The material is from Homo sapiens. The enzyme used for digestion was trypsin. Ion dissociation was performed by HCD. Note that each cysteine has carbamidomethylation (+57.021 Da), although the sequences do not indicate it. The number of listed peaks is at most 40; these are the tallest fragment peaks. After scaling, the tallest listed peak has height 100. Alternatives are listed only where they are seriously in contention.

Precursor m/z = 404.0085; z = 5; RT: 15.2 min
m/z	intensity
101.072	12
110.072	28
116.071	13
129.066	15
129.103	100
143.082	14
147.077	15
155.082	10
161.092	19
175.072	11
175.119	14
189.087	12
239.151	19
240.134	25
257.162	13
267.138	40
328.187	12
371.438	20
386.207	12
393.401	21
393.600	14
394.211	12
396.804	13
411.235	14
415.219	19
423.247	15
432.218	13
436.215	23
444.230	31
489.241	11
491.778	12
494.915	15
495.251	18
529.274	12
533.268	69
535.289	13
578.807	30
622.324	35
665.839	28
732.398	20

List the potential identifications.
1. KQPGSSTSSSSHLAKPSSSR - 99%

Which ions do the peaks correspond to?
175.119 = y1+, 436.215 = y4+, 533.268 = y5+, 267.138 = y5++, 732.398 = y7+, 423.247 = y8++, 491.778 = y9++, 328.187 = y9+++, 535.289 = y10++, 578.807 = y11++, 386.207 = y11+++, 622.324 = y12++, 415.219 = y12+++, 665.839 = y13++, 444.230 = y13+++, 257.162 = b2+, 411.235 = b4+, 495.251 = b15+++, 239.151 = b2-H2O+, 240.134 = b2-NH3+, 394.211 = b4-NH3+, 147.077 = internal SS-CO, 155.082 = internal PG, 161.092 = internal ST-CO, 175.072 = internal SS, 189.087 = internal ST, 101.072 = immonium Q, 110.072 = immonium H

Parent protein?
ORC ubiquitin ligase 1 (OBI1, Q5W0B1), residues 300 to 319.

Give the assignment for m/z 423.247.
m/z 423.247 is assigned as y8++, that is, the last 8 residues (LAKPSSSR), charge 2+.

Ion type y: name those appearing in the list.
y1, y4, y5, y7, y8, y9, y10, y11, y12 and y13.

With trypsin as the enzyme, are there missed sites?
It contains 1, located after K1.